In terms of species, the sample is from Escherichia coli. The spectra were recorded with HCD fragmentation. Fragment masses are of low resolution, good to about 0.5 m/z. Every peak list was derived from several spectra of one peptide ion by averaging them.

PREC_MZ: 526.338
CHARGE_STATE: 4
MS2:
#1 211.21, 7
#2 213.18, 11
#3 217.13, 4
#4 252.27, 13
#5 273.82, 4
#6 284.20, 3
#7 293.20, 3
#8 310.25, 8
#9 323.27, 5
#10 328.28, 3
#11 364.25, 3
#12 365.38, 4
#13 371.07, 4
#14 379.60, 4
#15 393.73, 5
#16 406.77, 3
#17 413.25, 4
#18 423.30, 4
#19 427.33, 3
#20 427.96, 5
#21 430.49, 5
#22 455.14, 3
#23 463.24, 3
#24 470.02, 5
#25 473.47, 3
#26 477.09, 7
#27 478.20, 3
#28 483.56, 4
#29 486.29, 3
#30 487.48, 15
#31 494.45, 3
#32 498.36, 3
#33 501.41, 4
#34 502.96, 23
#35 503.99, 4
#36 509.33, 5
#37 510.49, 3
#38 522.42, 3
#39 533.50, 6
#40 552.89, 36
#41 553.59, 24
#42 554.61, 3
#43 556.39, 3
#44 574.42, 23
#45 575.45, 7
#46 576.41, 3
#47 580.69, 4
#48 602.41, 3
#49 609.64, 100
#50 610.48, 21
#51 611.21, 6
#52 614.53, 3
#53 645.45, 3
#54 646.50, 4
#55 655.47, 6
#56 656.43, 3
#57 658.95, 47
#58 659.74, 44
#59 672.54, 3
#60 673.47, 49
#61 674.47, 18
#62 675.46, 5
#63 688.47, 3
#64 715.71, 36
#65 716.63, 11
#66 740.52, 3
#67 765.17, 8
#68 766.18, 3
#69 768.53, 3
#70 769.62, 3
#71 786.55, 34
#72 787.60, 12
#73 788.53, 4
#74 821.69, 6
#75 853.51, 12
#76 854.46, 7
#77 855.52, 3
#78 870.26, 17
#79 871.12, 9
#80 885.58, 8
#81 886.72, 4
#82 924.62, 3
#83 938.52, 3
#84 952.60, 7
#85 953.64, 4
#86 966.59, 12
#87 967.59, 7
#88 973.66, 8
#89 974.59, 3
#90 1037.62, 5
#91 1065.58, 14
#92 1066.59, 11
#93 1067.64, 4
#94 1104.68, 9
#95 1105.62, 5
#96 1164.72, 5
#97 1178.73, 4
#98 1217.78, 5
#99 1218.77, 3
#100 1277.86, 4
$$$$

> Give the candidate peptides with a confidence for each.
ATGKPL(+6.02)VLVLMNGRPLAL(+6.02)VK (0.99)

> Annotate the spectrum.
365.38 = y3, 487.48 = y9^2, 552.89 = y10^2, 574.42 = b6, 575.45 = b6+i, 609.64 = y11^2, 646.50 = y6, 655.47 = b7-H2O, 658.95 = y12^2, 673.47 = b7, 674.47 = b7+i, 715.71 = y13^2, 786.55 = b8, 787.60 = b8+i, 885.58 = b9, 886.72 = b9+i, 973.66 = y9, 974.59 = y9+i, 1104.68 = y10, 1105.62 = y10+i, 1217.78 = y11, 1218.77 = y11+i

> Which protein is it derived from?
Periplasmic beta-glucosidase (bglX, P33363), residues 540 to 559.

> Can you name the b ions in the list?
b6, b7, b8 and b9.